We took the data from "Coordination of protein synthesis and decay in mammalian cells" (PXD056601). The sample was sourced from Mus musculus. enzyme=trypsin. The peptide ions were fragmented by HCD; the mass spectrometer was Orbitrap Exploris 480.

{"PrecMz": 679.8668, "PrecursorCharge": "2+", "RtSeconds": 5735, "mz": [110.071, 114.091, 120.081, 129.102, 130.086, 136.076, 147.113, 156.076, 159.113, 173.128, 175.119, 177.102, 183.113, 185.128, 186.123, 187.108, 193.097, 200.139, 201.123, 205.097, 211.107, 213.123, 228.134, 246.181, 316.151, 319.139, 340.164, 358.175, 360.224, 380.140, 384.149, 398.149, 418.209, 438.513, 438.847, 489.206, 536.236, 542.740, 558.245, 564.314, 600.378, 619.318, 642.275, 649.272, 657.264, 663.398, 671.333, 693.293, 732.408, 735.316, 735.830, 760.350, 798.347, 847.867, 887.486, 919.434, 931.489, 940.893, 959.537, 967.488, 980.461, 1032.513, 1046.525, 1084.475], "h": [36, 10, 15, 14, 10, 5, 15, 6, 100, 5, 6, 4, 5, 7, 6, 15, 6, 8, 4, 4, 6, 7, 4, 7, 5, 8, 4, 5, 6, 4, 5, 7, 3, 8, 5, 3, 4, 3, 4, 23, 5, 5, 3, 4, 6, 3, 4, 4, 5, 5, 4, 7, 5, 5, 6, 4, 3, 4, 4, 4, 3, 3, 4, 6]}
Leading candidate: NITVLFLHC[Carbamidomethyl]NK [98%]
Modifications: carbamidomethylation on C9 | Calculated monoisotopic mass: 1357.7176 Da | Mass error: +1.0 ppm | Backbone bonds with an ion: 5 of 10 | Neutral mass: 1357.719 Da | Residues whose order the peaks leave open: N1-I2, T3-V4, L5-F6, H8-N10
Peaks accounted for: Imm-H 110.071; y1 147.113; Imm-F 120.081; y1-H2O 129.102; y1-NH3 130.086; a2 200.139; b2-NH3 211.107; y5 671.333; y4 558.245; b2 228.134; y7 931.489